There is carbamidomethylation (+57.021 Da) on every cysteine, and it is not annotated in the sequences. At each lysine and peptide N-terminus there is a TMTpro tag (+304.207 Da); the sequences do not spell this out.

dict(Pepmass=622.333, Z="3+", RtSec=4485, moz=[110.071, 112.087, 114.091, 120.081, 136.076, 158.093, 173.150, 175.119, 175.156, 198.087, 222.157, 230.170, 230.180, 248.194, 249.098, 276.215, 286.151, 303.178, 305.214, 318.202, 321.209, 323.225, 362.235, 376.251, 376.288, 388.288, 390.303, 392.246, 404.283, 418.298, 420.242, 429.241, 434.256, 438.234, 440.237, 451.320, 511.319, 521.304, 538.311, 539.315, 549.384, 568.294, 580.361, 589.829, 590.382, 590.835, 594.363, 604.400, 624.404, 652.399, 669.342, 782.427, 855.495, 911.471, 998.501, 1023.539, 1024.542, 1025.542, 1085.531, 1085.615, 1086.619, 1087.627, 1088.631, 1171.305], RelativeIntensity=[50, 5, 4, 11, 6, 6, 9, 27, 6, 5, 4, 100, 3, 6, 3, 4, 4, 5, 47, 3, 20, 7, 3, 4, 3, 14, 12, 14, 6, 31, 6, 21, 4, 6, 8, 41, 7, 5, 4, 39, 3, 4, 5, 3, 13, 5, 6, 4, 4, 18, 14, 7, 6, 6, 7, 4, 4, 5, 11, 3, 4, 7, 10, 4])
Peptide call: SFIQSSELTQHQR
Estimated probability: 0.99
Formula: C74[13C]7H130N22[15N]2O26; Monoisotopic mass: 1863.9764 Da; Protein: Zinc finger protein 629 (ZNF629, Q9UEG4); Location: 326-338
Marked peaks: 175.119 (y1), 303.178 (y2), 440.237 (y3), 568.294 (y4), 669.342 (y5), 782.427 (y6), 911.471 (y7), 998.501 (y8), 1085.531 (y9), 392.246 (b1), 539.315 (b2), 652.399 (b3), 158.093 (y1-NH3), 286.151 (y2-NH3), 521.304 (b2-H2O), 511.319 (a2), 624.404 (a3), 110.071 (immonium H), 112.087 (immonium R-NH3), 120.081 (immonium F), 305.214 (cleaved tag)

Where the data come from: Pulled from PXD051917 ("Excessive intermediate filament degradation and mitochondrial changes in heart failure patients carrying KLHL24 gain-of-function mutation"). Derived from Homo sapiens. Protein cleavage by trypsin. Instrument: Orbitrap Exploris 480, HCD.